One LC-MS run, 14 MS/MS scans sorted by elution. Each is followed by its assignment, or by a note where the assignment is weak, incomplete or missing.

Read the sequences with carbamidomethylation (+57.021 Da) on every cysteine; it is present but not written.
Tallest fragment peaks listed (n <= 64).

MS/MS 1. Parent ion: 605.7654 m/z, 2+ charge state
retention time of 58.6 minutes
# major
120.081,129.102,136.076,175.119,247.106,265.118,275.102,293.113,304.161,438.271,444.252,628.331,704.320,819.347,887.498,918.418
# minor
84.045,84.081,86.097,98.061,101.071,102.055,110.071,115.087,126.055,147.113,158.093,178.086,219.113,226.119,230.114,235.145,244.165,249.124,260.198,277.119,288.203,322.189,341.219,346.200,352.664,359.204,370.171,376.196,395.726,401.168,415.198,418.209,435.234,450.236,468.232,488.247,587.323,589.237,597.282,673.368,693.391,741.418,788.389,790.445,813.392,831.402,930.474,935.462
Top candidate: (ac)-SYVDPSTDER, almost certain, 99%
Modified residues: acetylation on the N-terminus; Elemental formula: C50H75N13O22; Observed mass: 1209.516 Da
Matched peaks: 84.045 (imm(E-H2O)), 102.055 (a1), 136.076 (imm(Y)), 158.093 (y1-NH3), 175.119 (y1), 265.118 (a2), 275.102 (b2-H2O), 293.113 (b2), 304.161 (y2), 352.664 (y6^2), 401.168 (y7-H2O^2), 704.320 (y6), 819.347 (y7), 918.418 (y8)

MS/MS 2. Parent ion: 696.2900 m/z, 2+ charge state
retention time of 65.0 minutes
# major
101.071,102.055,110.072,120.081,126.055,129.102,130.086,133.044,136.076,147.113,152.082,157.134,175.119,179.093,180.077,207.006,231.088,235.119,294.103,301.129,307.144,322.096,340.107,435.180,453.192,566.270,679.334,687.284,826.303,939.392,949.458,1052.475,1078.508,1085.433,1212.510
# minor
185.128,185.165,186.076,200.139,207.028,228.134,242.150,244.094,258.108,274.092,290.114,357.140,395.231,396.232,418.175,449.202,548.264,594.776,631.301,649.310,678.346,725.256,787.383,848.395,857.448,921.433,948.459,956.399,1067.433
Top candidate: (ac)-HCLLTCEECK, almost certain, 99%
Modified residues: acetylation on the N-terminus; Elemental formula: C55H90N16O20S3; Observed mass: 1390.565 Da
Matched peaks: 102.055 (imm(E)), 110.072 (imm(H)), 129.102 (y1-H2O), 130.086 (y1-NH3), 133.044 (imm(C(cam))), 147.113 (y1), 152.082 (a1), 180.077 (b1), 290.114 (y2-NH3), 307.144 (y2), 322.096 (b2-H2O), 340.107 (b2), 418.175 (y3-H2O), 435.180 (b3-H2O), 453.192 (b3), 548.264 (b4-H2O), 566.270 (b4), 649.310 (b5-H2O), 687.284 (prec-H2O^2), 725.256 (y5), 826.303 (y6), 939.392 (y7), 956.399 (b7), 1052.475 (y8), 1067.433 (b8-H2O), 1085.433 (b8), 1212.510 (y9)

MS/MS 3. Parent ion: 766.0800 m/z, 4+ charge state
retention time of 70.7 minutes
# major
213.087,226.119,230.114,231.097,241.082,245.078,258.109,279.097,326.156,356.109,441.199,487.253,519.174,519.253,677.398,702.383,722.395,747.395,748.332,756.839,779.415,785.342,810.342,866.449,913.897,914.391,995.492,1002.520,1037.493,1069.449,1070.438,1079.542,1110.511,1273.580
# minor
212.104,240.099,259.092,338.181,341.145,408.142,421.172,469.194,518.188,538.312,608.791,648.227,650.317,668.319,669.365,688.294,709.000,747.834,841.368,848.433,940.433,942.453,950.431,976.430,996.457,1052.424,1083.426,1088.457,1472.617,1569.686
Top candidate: EEDLEDKNNFGAEPPHQNGECYPNEK as its M+1 isotope, more likely than not, 80% / EEDLEDKN(deam)NFGAEPPHQNGECYPNEK, less likely, 5%
Observed mass: 3060.291 Da (M+1 peak)
Matched peaks (first sequence): 231.097 (a2), 240.099 (GAE-H2O internal), 241.082 (b2-H2O), 258.109 (GAE internal), 259.092 (b2), 341.145 (PNE internal), 356.109 (b3-H2O), 469.194 (b4-H2O), 487.253 (y4), 650.317 (y5), 688.294 (y11^2), 785.342 (y13^2), 810.342 (y6), 841.368 (b7-H2O), 913.897 (y16^2), 914.391 (y16^2 13C), 1069.449 (b9-H2O), 1070.438 (b9-NH3), 1472.617 (y12), 1569.686 (y13)

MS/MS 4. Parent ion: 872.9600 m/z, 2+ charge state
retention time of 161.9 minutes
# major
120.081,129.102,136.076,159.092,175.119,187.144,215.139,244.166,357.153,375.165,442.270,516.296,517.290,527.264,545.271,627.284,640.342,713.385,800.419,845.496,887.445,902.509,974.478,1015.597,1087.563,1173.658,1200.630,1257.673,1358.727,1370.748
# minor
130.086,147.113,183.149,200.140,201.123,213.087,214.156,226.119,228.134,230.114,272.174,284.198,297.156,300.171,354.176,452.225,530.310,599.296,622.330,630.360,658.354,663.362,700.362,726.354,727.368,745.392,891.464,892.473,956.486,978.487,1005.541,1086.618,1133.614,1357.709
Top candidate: STWLGILSSSPSSPTPK, almost certain, 99%
Modified residues: none; Elemental formula: C78H125N19O26; Observed mass: 1743.905 Da
Matched peaks: 129.102 (y1-H2O), 130.086 (y1-NH3), 147.113 (y1), 159.092 (imm(W)), 201.123 (LS internal), 244.166 (y2), 272.174 (WL-CO internal), 284.198 (LGI internal), 300.171 (WL internal), 357.153 (b3-H2O), 375.165 (b3), 442.270 (y4), 527.264 (b5-H2O), 545.271 (b5), 599.296 (y6-NH3), 630.360 (a6), 640.342 (b6-H2O), 658.354 (b6), 713.385 (y7), 800.419 (y8), 887.445 (y9), 974.478 (y10), 1087.563 (y11), 1257.673 (y13), 1370.748 (y14)

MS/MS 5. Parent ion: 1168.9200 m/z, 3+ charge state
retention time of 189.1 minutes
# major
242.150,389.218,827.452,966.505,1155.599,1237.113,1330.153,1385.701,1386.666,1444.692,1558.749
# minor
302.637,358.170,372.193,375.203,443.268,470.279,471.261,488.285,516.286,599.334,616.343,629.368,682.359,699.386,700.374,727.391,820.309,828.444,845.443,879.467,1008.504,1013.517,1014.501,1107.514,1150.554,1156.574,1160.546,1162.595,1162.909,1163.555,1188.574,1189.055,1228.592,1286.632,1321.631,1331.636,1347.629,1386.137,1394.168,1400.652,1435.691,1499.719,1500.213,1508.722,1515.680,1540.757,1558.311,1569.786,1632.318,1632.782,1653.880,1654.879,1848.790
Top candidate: QLFVQTQWPSNQDYDSIMAQTGLPRPEVVR as its M+1 isotope, highly likely, 90%
Modified residues: none; Elemental formula: C155H239N43O48S; Observed mass: 3503.738 Da (M+1 peak)
Matched peaks: 242.150 (b2), 358.170 (QTQ internal), 372.193 (b3-NH3), 375.203 (FVQ internal), 389.218 (b3), 470.279 (b4-H2O), 471.261 (b4-NH3), 488.285 (b4), 616.343 (b5), 699.386 (b6-H2O), 700.374 (b6-NH3), 727.391 (y13^2), 827.452 (y15^2), 845.443 (b7), 966.505 (y17^2), 1013.517 (b8-H2O), 1014.501 (b8-NH3), 1162.595 (prec-H2O^3), 1162.909 (prec-NH3^3), 1188.574 (y21^2), 1228.592 (y22-NH3^2), 1237.113 (y22^2), 1321.631 (y23-NH3^2), 1330.153 (y23^2), 1394.168 (y24^2), 1435.691 (y25-H2O^2), 1444.692 (y25^2), 1499.719 (y26-H2O^2), 1500.213 (y26-NH3^2), 1508.722 (y26^2), 1653.880 (y15), 1654.879 (y15 13C)

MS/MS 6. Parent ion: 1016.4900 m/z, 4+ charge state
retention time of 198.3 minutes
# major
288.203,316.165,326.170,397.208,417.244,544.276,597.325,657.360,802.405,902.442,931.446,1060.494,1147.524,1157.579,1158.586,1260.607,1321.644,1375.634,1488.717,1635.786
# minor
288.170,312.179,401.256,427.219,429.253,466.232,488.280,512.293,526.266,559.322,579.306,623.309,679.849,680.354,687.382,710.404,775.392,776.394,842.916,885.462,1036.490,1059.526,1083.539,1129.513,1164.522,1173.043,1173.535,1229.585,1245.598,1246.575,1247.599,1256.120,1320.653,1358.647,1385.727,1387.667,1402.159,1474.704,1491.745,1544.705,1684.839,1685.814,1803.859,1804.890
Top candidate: QVFAENKDEIALVLFGTDGTDNPLSGGDQYQNITVHR as its M+1 isotope, highly likely, 90%
Modified residues: none; Elemental formula: C177H273N49O61; Observed mass: 4061.931 Da (M+1 peak)
Matched peaks: 312.179 (y2), 512.293 (y4), 623.309 (b11^2), 679.849 (b12^2), 680.354 (b12^2 13C), 842.916 (y15^2), 1036.490 (y19^2), 1158.586 (y9), 1164.522 (y22-NH3^2), 1173.043 (y22^2), 1173.535 (y22^2 13C), 1229.585 (b23-NH3^2), 1245.598 (b11), 1246.575 (y23^2), 1387.667 (y12), 1474.704 (y13), 1684.839 (y15)

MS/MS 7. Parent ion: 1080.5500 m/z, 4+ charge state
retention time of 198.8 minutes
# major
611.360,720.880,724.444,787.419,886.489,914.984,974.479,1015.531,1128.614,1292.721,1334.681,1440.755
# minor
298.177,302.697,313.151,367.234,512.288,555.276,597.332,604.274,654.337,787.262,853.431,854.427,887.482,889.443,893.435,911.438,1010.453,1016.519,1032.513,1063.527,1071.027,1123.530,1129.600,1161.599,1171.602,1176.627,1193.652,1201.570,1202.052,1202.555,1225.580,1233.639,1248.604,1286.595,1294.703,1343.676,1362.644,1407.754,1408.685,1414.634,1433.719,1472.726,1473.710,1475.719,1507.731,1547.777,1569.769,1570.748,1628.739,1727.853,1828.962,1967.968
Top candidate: PFPGLVINNQLVDQSESEGPVIQESAEPSQLEVPATEEIK as its M+1 isotope, highly likely, 85%
Modified residues: none; Elemental formula: C189H301N47O68; Observed mass: 4318.171 Da (M+1 peak)
Matched peaks: 313.151 (PSQ internal), 367.234 (PGLV internal), 512.288 (b5), 555.276 (PSQLE internal), 611.360 (b6), 720.880 (y13^2), 724.444 (b7), 787.419 (y7), 886.489 (y8), 1015.531 (y9), 1128.614 (y10), 1176.627 (b11-NH3), 1193.652 (b11), 1292.721 (b12), 1407.754 (b13), 1440.755 (y13), 1727.853 (y16), 1967.968 (b18)

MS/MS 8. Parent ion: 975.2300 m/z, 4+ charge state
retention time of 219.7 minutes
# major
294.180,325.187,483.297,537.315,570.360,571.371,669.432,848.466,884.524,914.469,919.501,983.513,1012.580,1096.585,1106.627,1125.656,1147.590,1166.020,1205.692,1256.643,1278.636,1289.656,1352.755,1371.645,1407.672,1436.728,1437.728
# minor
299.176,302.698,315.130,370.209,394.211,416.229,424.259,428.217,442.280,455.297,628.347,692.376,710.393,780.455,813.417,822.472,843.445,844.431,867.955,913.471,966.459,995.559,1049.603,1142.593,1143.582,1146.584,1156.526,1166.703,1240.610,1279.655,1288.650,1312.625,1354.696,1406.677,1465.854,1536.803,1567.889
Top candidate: QTRPVQSWLCDPDAMEQGETPLTMLQSQVPNIVK as its M+1 isotope, more likely than not, 80% / QTRPVQSWLCDPDAMEQ(deam)GETPLTMLQSQVPNIVK, less likely, 5%
A deamidated peptide is hard to tell from a heavier isotope of the unmodified one.
Observed mass: 3896.891 Da (M+1 peak)
Matched peaks (first sequence): 315.130 (EQG internal), 325.187 (PVQ internal), 424.259 (VPNI internal), 455.297 (y4-H2O), 570.360 (y5), 669.432 (y6), 692.376 (b6-H2O), 710.393 (b6), 780.455 (y7-NH3), 884.524 (y8), 919.501 (y17-NH3^2), 983.513 (b8), 995.559 (y9-NH3), 1012.580 (y9), 1096.585 (b9), 1125.656 (y10), 1156.526 (b20-H2O^2), 1256.643 (b10), 1312.625 (y24-NH3^2), 1371.645 (b11), 1567.889 (y14)

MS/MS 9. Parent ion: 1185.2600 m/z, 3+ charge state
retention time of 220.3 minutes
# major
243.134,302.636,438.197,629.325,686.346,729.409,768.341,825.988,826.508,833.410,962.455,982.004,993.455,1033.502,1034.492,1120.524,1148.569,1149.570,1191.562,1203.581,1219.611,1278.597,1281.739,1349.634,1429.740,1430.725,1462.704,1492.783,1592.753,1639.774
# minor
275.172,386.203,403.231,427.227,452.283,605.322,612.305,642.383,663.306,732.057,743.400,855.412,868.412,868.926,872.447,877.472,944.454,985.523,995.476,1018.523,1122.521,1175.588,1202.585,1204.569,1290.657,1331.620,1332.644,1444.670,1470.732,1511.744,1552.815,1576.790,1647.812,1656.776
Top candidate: LLPQPDPQQMAPIFASN(deam)LELASASAEFGPEQQK, about even, 55% / LLPQPDPQQMAPIFASNLELASASAEFGPEQQK as its M+1 isotope, less likely, 30% / LLPQPDPQ(deam)QMAPIFASNLELASASAEFGPEQQK, less likely, 5%
Observed mass: 3552.758 Da
Matched peaks (first sequence): 243.134 (LE internal), 275.172 (y2), 386.203 (y3-NH3), 403.231 (y3), 438.197 (PQPD internal), 452.283 (b4), 612.305 (y5-NH3), 629.325 (y5), 663.306 (PQPDPQ internal), 686.346 (y6), 743.400 (b7-H2O), 833.410 (y7), 872.447 (b8-NH3), 944.454 (y8-H2O), 962.455 (y8), 1033.502 (y9), 1120.524 (y10), 1148.569 (b10), 1149.570 (b10 13C), 1191.562 (y11), 1202.585 (b11-NH3), 1203.581 (y23^2), 1219.611 (b11), 1278.597 (y12), 1331.620 (y13-H2O), 1349.634 (y13), 1429.740 (b13), 1462.704 (y14), 1576.790 (b14)

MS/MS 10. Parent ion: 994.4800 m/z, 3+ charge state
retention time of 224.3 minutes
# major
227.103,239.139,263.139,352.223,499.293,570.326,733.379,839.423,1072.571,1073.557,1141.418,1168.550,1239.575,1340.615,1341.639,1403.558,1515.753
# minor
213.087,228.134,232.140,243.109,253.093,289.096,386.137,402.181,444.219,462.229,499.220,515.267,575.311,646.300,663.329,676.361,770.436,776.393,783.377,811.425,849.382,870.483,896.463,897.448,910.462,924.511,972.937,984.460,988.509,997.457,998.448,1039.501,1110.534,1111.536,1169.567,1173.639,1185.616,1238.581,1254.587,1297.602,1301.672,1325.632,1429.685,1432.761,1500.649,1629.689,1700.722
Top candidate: (ac)-PVIFALSNPTAQAECTAEEAYTLTEGR, almost certain, 99%
Modified residues: acetylation on the N-terminus; Elemental formula: C129H201N33O46S; Observed mass: 2980.418 Da
Matched peaks: 232.140 (y2), 239.139 (b2), 352.223 (b3), 444.219 (y4-H2O), 462.229 (y4), 499.293 (b4), 570.326 (b5), 575.311 (y5), 676.361 (y6), 770.436 (b7), 839.423 (y7), 910.462 (y8), 1039.501 (y9), 1168.550 (y10), 1239.575 (y11), 1340.615 (y12), 1500.649 (y13), 1629.689 (y14), 1700.722 (y15)

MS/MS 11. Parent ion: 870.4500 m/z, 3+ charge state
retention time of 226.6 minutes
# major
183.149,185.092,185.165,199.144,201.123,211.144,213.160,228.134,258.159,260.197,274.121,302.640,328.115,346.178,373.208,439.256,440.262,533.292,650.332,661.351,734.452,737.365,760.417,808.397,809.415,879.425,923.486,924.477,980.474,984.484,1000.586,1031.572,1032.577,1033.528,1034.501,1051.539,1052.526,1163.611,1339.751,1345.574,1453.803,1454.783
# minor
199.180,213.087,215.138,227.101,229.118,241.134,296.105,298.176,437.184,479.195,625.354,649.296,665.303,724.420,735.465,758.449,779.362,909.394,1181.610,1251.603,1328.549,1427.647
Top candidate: VVSPIIDVINMDNFQYVGASADLK as its M+1 isotope, more likely than not, 80% / VVSPIIDVIN(deam)MDNFQYVGASADLK, less likely, 5%
A deamidated peptide is hard to tell from a heavier isotope of the unmodified one.
Observed mass: 2608.328 Da (M+1 peak)
Matched peaks (first sequence): 199.144 (b2), 228.134 (VGA internal), 260.197 (y2), 298.176 (SPI internal), 439.256 (PIID internal), 533.292 (y5), 661.351 (y7), 724.420 (b7), 760.417 (y8), 923.486 (y9), 1033.528 (y10-H2O), 1034.501 (y10-NH3), 1051.539 (y10)

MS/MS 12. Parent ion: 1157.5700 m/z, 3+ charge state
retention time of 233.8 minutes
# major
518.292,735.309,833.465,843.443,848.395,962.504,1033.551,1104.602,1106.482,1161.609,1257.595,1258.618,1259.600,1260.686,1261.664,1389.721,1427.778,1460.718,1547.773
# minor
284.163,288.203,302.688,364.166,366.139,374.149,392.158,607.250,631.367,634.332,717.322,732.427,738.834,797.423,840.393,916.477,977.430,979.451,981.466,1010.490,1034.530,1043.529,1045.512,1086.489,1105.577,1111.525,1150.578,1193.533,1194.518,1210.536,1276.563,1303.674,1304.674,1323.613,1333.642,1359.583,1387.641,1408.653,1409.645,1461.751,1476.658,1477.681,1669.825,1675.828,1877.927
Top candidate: (ac)-YWSQQIEESTTVVTTQSAEVGAAETTLTELR, almost certain, 99%
Modified residues: acetylation on the N-terminus; Elemental formula: C149H236N38O57; Observed mass: 3469.688 Da
Matched peaks: 288.203 (y2), 364.166 (a2), 374.149 (b2-H2O), 392.158 (b2), 518.292 (y4), 607.250 (b4), 631.367 (y5), 732.427 (y6), 735.309 (b5), 833.465 (y7), 848.395 (b6), 962.504 (y8), 977.430 (b7), 1033.551 (y9), 1104.602 (y10), 1106.482 (b8), 1161.609 (y11), 1193.533 (b9), 1260.686 (y12), 1276.563 (b10-H2O), 1389.721 (y13), 1476.658 (b12-H2O), 1547.773 (y15), 1675.828 (y16), 1877.927 (y18)

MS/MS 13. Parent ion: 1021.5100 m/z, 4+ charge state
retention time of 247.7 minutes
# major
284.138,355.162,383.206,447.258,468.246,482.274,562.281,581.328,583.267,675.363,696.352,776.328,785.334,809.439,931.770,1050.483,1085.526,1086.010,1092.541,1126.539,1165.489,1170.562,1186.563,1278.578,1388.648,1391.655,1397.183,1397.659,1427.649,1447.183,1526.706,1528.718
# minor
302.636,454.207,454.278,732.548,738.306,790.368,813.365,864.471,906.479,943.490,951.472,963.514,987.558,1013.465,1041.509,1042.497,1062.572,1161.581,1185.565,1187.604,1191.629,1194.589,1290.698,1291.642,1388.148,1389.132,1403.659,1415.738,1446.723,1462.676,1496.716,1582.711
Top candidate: LDPQELLPWVVPNNQGIAQEEALHLIDEMDLN(deam)GDKK, highly likely, 90%
Modified residues: deamidation on N32; Elemental formula: C180H284N46O60S; Observed mass: 4082.011 Da
Matched peaks: 284.138 (PW internal), 383.206 (PWV internal), 447.258 (y4), 482.274 (PWVV internal), 562.281 (y5), 581.328 (PQELL internal), 583.267 (b5), 675.363 (y6), 696.352 (b6), 809.439 (b7), 906.479 (b8), 931.770 (y25^3), 1041.509 (y18-NH3^2), 1050.483 (y9), 1085.526 (y19^2), 1161.581 (y21-H2O^2), 1165.489 (y10), 1170.562 (y21^2), 1191.629 (b10), 1278.578 (y11), 1290.698 (b11), 1291.642 (y23^2), 1388.148 (y25-H2O^2), 1388.648 (y25-NH3^2), 1391.655 (y12), 1397.183 (y25^2), 1446.723 (y26^2), 1528.718 (y13)

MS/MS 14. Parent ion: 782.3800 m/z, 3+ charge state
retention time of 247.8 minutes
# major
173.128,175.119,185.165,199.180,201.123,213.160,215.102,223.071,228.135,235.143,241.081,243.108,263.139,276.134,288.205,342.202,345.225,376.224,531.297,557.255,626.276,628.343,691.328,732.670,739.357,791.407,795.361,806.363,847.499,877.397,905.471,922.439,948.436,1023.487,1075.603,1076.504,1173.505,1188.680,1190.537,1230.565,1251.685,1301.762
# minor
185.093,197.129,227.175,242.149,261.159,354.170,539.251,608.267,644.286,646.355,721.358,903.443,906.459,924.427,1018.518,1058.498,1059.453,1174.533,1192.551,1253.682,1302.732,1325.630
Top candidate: (ac)-ESLNASIVDAINQAADCWGIR, almost certain, 99%
Modified residues: acetylation on the N-terminus; Elemental formula: C99H157N29O35S; Observed mass: 2344.118 Da
Matched peaks: 173.128 (SL-CO internal), 175.119 (y1), 185.165 (IV-CO internal), 201.123 (SL internal), 213.160 (IV internal), 215.102 (VD internal), 228.135 (LN internal), 241.081 (b2-H2O), 243.108 (NQ internal), 288.205 (y2), 345.225 (y3), 354.170 (b3-H2O), 531.297 (y4), 539.251 (b5-H2O), 557.255 (b5), 626.276 (b6-H2O), 644.286 (b6), 691.328 (y5), 739.357 (b7-H2O), 806.363 (y6), 877.397 (y7), 948.436 (y8), 1058.498 (y9-H2O), 1059.453 (y9-NH3), 1076.504 (y9), 1173.505 (y10-NH3), 1190.537 (y10)

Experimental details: Source species: Homo sapiens. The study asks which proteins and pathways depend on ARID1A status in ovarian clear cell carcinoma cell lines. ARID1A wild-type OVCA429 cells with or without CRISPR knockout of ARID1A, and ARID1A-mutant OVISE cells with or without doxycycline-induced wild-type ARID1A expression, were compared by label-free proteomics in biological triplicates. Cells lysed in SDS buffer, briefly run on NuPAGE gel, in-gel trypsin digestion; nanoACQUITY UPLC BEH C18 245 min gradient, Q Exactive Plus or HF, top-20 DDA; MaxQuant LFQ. Sample conditions: strain: OVISE; material: cultured cells; genotype: ARID1A mutant with tet-inducible wild-type ARID1A; treatment: doxycycline (ARID1A induction); dose: 1 µg/ml; time: 96 h; medium: RPMI 1640 with 10% fetal calf serum. Peptides were generated by digestion with trypsin. The fragmentation method was HCD.